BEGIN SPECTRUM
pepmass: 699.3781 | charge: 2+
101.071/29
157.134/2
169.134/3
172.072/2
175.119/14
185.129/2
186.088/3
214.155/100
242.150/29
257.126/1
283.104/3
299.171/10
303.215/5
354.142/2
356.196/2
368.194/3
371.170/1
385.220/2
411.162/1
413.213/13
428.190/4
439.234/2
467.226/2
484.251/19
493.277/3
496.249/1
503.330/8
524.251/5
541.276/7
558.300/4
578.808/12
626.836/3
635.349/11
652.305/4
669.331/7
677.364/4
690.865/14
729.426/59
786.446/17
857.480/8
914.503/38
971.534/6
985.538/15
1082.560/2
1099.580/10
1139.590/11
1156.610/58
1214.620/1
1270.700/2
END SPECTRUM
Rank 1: [Carbamidomethyl]-ALGNAGQPESIKR, leaning, 75%
Annotation:
* 101.07 = a1
* 172.07 = internal GN
* 175.12 = y1
* 186.09 = internal NA
* 214.16 = a2
* 242.15 = b2
* 257.13 = internal AGQ
* 299.17 = b3
* 303.22 = y2
* 371.17 = internal NAGQ
* 385.22 = a4
* 413.21 = b4
* 467.23 = b5-NH3
* 484.25 = b5
* 493.28 = y9++
* 503.33 = y4
* 524.25 = b6-NH3
* 541.28 = b6
* 578.81 = y11++
* 626.84 = y12-NH3++
* 635.35 = y12++
* 652.31 = b7-NH3
* 669.33 = b7
* 690.87 = p-NH3++
* 729.43 = y6
* 857.48 = y7
* 914.50 = y8
* 985.54 = y9
* 1082.56 = y10-NH3
* 1099.58 = y10
* 1139.59 = y11-NH3
* 1156.61 = y11

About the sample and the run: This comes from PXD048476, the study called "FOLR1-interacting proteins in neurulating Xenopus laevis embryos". The sample material stems from Xenopus laevis. Proteolytic enzyme: trypsin. Instrument: Q Exactive.